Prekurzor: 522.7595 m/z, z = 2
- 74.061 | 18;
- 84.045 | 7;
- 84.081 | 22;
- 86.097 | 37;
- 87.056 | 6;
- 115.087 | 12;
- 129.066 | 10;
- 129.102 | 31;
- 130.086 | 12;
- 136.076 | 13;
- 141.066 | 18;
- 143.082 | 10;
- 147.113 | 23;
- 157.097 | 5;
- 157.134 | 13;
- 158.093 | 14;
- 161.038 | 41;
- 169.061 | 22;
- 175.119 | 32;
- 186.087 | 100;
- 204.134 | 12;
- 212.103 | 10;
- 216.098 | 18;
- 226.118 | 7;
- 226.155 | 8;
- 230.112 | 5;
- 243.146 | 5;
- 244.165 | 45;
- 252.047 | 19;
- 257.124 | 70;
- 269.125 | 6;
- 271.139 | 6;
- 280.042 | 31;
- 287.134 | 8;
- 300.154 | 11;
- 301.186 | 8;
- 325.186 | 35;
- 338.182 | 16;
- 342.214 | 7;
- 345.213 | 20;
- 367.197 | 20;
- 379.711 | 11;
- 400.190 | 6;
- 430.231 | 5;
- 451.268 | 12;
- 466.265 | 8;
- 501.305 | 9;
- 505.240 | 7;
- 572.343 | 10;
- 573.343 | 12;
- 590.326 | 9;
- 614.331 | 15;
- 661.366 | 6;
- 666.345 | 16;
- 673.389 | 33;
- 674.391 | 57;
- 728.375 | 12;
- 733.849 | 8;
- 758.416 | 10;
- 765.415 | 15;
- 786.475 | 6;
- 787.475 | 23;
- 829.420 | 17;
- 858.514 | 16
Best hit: TNTNYIYR 0.99
Modifications: none | Chemical formula: C46H69N13O15 | Mass error: +0.8 ppm | Intensity explained: 18% | Bonds covered: 6 of 7 | Source protein: Dipeptidyl-peptidase IV (PBR_2001, D8DWG8) | Residues: 105-112 | Taxon: Segatella baroniae | Neutral mass: 1043.504 Da | Order taken from the database: T1-N2
Peaks accounted for:
a1	74.061
imm L/I	86.097
imm N	87.056
imm Y	136.076
y1-17	158.093
y1	175.119
b2	216.098
y2	338.182
y3	451.268
y4	614.331
y5	728.375
y6	829.420
Further peaks fit a co-eluting peptide: ANAITAGVTPK [z=2] - y1 147.113, b2 186.087, y2 244.165, b3 257.124, y3 345.213, y5 501.305, y6 572.343, y7 673.389, y8 786.475

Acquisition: The sample was obtained from Segatella baroniae B14. Experimental condition: strain: B14; material: cells; medium: M2-B. Proteins were digested with trypsin. Precursors were fragmented using HCD; instrument: Q Exactive HF.